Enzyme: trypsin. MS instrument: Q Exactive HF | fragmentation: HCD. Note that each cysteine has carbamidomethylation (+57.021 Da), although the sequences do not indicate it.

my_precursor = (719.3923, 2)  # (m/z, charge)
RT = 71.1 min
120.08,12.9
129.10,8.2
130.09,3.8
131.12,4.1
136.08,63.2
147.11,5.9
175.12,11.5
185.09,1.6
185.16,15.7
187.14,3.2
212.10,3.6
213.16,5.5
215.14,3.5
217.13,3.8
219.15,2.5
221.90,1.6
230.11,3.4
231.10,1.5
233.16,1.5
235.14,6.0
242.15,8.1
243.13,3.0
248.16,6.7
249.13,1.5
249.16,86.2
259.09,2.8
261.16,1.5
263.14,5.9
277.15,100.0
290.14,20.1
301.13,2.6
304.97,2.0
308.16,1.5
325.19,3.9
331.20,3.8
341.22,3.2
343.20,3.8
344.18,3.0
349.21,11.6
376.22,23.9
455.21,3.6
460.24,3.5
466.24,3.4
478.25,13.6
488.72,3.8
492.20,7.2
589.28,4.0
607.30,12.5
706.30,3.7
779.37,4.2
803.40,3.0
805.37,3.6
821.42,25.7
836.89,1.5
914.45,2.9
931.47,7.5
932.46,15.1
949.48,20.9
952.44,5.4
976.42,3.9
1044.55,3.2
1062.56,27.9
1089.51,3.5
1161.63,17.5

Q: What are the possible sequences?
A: LYVIQTLEETTK [99%]

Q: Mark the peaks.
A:
129.10  y1-H2O+
130.09  y1-NH3+
136.08  imm. Y
147.11  y1+
185.16  internal VI-CO
187.14  internal TL-CO
212.10  internal QT-H2O
213.16  internal VI
215.14  internal TL
230.11  internal QT
231.10  internal ET
235.14  internal YV-CO
242.15  internal IQ
243.13  internal LE
248.16  y2+
249.16  a2+
259.09  internal EE
263.14  internal YV
277.15  b2+
325.19  internal IQT-H2O
331.20  y3-H2O+
341.22  internal VIQ
343.20  internal IQT
344.18  internal TLE
349.21  y3+
376.22  b3+
460.24  y4-H2O+
466.24  y8-H2O++
478.25  y4+
589.28  y5-H2O+
803.40  y7-H2O+
821.42  y7+
931.47  y8-H2O+
932.46  y8-NH3+
949.48  y8+
1044.55  y9-H2O+
1062.56  y9+
1161.63  y10+